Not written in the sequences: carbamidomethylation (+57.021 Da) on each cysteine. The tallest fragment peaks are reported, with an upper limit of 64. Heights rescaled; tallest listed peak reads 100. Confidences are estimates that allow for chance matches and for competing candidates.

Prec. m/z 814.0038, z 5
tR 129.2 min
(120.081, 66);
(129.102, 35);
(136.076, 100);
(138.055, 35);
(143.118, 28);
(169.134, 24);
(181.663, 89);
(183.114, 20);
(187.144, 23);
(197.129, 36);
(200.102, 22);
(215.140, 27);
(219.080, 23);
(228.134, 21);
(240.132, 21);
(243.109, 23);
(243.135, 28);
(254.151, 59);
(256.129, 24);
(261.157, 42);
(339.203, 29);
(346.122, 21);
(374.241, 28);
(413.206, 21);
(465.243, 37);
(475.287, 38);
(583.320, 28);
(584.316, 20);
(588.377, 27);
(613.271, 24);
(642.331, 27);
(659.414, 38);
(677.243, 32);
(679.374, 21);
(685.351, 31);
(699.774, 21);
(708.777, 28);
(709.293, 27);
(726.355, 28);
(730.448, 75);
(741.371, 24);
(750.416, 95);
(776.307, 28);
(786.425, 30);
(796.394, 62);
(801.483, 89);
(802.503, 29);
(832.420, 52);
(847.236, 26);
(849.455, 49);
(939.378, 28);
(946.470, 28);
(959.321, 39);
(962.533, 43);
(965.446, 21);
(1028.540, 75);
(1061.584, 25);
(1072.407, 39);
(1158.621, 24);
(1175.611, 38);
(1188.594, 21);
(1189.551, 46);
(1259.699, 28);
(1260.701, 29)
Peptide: SGKPTVDFPVFPDYGEDVYYSVSSVATDELAAALTIGGK [high]
Molecular formula: C185H277N41O62
Backbone bonds with an ion: 14 of 38
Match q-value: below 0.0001
Protein: Polyribonucleotide nucleotidyltransferase (pnp, P9WI57)
Protein's organism: Mycobacterium tuberculosis
Precursor neutral mass: 4064.983 Da
Order taken from the database: S1-D7, P12-A26, D28-L30, G37-K39
Ion assignments:
- 261.157: y(3)
- 374.241: y(4)
- 475.287: y(5)
- 588.377: y(6)
- 659.414: y(7)
- 730.448: y(8)
- 801.483: y(9)
- 1158.621: y(12)
- 1259.699: y(13)
- 685.351: b(7)
- 832.420: b(8)
- 465.243: b(9)++
- 1028.540: b(10)
- 1175.611: b(11)
- 129.102: y(1)-H2O
- 256.129: b(3)-NH3
- 228.134: int. IGG
- 346.122: int. TDE
- 413.206: int. PTVD
- 677.243: int. PDYGED
- 120.081: imm. F
- 136.076: imm. Y
- 1260.701: y(13) isotope

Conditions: The sample was prepared from Mycobacterium tuberculosis H37Rv. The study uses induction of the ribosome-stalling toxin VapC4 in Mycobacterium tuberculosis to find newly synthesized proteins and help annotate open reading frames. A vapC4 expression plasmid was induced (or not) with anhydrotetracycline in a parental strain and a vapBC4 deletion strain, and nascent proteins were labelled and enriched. Protease for the digest: trypsin. The mass spectrometer was Orbitrap Eclipse.